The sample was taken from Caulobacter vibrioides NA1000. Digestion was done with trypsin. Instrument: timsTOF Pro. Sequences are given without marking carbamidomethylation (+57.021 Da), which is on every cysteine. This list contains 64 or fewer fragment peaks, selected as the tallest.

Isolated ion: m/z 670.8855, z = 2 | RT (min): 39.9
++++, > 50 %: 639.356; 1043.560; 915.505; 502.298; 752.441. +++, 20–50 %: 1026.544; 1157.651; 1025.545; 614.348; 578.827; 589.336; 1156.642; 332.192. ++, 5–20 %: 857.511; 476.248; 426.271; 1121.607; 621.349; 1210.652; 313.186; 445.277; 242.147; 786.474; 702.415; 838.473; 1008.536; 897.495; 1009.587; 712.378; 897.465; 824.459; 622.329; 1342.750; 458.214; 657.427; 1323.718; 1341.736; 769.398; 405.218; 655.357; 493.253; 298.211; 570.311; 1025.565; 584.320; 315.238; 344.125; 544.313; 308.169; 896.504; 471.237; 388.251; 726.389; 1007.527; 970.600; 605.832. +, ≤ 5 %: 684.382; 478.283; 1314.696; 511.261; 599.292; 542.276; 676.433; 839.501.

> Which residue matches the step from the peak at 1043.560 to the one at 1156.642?
The observed gap, 113.082, agrees with the residue mass of leucine or isoleucine (L/I), 113.084.

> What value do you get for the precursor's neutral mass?
Neutral mass = 2 × (m/z − 1.00728) = 1339.756 Da.

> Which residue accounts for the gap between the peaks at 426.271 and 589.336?
A difference of 163.065 is observed; it matches tyrosine (Y), residue mass 163.063.

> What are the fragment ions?
y6 (639.356), y9 (1043.560), y8 (915.505), y5 (502.298), y7 (752.441), y9-NH3 (1026.544), y11²⁺ (614.348), y10²⁺ (578.827), b5 (589.336), y10 (1156.642), y3 (332.192), int. ALQY (476.248), b4 (426.271), y11-NH3 (1210.652), int. ALQ (313.186), y4 (445.277), b6 (702.415), b9 (1009.587), y6-NH3 (622.329), b3 (298.211), y10-NH3²⁺ (570.311), int. IHG (308.169), b8 (896.504), int. YIHG (471.237), y11-NH3²⁺ (605.832), int. QYIH (542.276)

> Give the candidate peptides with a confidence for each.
{"IALQYIHGIGQK": "99%"}

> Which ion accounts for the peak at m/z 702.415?
m/z 702.415 is assigned as b6, that is, the first 6 residues (IALQYI), charge 1+.

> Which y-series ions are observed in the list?
y3, y4, y5, y6, y7, y8, y9, y10 and y11.

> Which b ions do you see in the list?
b3, b4, b5, b6, b8 and b9.

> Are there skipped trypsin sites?
Zero.